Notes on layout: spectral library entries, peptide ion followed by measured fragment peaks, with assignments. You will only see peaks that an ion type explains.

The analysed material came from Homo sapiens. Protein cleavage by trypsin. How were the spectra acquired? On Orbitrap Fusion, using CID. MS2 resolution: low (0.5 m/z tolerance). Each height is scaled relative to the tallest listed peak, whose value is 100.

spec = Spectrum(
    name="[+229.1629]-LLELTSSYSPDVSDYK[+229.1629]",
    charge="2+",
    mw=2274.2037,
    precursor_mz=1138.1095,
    moz=[456.26,539.40,540.34,585.35,698.46,741.49,840.54,955.51,973.48,1052.56,1053.61,1129.13,1223.74,1224.62,1372.62,1389.69,1435.71],
    RelativeIntensity=[36,100,38,39,44,70,62,59,33,88,73,35,99,32,30,35,40],
    label=["b(2)","y(2)","y(2) M+1","b(3)","b(4)","y(4)","y(5)","y(6)","b(7)","y(7)","y(7) M+1","p-H2O(2+)","b(9)","b(9) M+1","y(10)-NH3","y(10)","b(11)"]
)
Match confidence: almost certain